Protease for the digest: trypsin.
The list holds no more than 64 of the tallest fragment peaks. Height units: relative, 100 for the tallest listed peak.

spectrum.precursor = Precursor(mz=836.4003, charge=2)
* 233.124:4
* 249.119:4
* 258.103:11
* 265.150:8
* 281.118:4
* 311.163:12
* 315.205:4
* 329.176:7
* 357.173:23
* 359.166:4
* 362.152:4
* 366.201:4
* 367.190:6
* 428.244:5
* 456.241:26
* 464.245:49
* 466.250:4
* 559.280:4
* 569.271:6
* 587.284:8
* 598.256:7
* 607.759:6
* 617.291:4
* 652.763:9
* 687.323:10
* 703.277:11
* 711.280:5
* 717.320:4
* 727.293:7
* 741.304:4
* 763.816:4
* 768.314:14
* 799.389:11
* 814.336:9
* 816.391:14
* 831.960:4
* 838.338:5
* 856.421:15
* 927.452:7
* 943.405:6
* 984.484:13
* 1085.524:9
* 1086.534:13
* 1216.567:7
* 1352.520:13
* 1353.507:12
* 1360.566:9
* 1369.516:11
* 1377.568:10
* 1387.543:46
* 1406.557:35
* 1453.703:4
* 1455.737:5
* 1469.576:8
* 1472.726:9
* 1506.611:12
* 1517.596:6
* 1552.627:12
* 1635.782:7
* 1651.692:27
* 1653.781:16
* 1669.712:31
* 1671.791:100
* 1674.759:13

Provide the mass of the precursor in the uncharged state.
(m/z − 1.00728) × 2 = 1670.786 Da.

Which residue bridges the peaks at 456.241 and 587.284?
The gap equals 131.043 and corresponds to methionine (M), which has a residue mass of 131.040.

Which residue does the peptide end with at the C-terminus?
K, lysine.

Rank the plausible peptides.
EAGVVMTGAGATYPYGK 99%

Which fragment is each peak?
prec+ (1671.79), y4+ (464.25), b5+ (456.24), b4+ (357.17), y8+ (856.42), b9+ (816.39), y10+ (984.48), y7+ (799.39), y11+ (1085.52), b6+ (587.28), y9+ (927.45), y12+ (1216.57), b6-H2O+ (569.27), y15-H2O+ (1453.70)

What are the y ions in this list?
y4, y7, y8, y9, y10, y11 and y12.